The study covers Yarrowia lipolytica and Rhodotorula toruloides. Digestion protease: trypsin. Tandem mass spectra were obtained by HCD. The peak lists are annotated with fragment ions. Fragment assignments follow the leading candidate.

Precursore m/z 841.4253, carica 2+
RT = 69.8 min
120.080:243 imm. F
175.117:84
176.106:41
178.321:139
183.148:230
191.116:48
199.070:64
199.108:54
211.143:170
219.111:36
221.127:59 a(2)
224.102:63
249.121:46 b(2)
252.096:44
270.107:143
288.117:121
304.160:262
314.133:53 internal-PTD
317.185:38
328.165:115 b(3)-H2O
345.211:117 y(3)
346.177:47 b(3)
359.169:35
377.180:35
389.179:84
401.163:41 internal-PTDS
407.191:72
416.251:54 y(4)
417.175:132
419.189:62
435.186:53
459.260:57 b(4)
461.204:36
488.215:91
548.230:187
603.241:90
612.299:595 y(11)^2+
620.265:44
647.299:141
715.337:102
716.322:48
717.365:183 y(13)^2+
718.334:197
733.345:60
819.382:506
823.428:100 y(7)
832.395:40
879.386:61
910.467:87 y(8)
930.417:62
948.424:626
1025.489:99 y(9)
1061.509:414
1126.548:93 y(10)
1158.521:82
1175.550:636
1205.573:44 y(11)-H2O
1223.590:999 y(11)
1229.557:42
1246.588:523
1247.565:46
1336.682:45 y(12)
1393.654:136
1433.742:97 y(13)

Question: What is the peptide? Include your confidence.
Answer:
#1 FTPLPTDSPFYAPTK (confidence 99%)
Further peaks fit a co-eluting peptide: ESAFANLETAVEDER, 2+, precursor 840.89. Ions: 175.117 [y(1)]; 288.117 [b(3)]; 304.160 [y(2)]; 419.189 [y(3)]; 435.186 [b(4)]; 548.230 [y(4)]; 620.265 [b(6)]; 647.299 [y(5)]; 718.334 [y(6)]; 733.345 [b(7)]; 819.382 [y(7)]; 948.424 [y(8)]; 1061.509 [y(9)]; 1175.550 [y(10)]; 1246.588 [y(11)]; 1393.654 [y(12)]